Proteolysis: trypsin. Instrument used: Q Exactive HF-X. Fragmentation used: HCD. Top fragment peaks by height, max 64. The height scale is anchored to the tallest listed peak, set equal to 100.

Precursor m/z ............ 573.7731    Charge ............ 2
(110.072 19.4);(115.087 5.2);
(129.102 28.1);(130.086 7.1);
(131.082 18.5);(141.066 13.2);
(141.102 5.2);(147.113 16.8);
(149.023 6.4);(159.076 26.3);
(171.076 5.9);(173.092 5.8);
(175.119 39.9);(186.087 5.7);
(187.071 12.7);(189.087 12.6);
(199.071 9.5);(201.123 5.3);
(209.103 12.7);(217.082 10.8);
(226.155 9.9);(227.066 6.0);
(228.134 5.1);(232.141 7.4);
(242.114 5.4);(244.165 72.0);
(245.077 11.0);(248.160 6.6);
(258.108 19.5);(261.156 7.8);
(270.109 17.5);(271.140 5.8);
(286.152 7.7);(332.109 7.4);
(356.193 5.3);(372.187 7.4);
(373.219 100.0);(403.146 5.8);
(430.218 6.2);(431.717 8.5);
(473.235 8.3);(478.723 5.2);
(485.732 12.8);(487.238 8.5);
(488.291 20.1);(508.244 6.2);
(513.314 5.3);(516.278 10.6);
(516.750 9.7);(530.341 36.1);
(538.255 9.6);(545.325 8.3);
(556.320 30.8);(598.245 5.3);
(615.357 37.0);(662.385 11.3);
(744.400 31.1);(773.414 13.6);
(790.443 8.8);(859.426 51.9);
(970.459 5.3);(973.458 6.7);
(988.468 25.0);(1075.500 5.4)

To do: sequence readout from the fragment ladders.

Precursor neutral mass is 1145.532 Da (m/z 573.7731, charge state 2+).

Stepping through the y ions from the C-terminus, beginning from water plus a proton (19.018):
y1 175.119: +156.101 = R
y3 373.219: +198.100 = a gap consistent with P + T
y(n) 615.357: +242.138 = a gap consistent with E + L/I, or K + N
y(n) 744.400: +129.043 = E
y(n) 859.426: +115.026 = D
y(n) 988.468: +129.042 = E
y(n) 1075.500: +87.032 = S
Last y ion to whole peptide (MH+): 71.04 = A

b ions in order from the N-terminus, measured from a proton (1.007):
b2 159.076: +158.069 = a gap consistent with A + S, or G + T
b4 403.146: +244.070 = a gap consistent with D + E, or M(+15.99) + P

The steps fix ASEDE(242.138 Da)(198.100 Da)R, where a mass stands for residues that they leave open.

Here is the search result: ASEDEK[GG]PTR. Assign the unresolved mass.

K[GG] accounts for the 242.138 gap (calc. 242.138).
PT accounts for the 198.100 gap (calc. 198.100).
Total: 1145.531 Da calculated, 1145.532 Da from the precursor.

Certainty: 99%
Assigned peaks: 175.119: y1, 373.219: y3, 615.357: y4, 744.400: y5, 859.426: y6, 430.218: y6++, 988.468: y7, 1075.500: y8, 538.255: y8++, 159.076: b2, 403.146: b4, 356.193: y3-NH3, 970.459: y7-H2O, 485.732: y7-H2O++, 141.066: b2-H2O, 270.109: b3-H2O, 131.082: a2, 189.087: SE-CO internal, 199.071: SE-H2O internal, 217.082: SE internal, 227.066: ED-H2O internal, 245.077: ED internal, 332.109: SED internal, 372.187: EK[GG] internal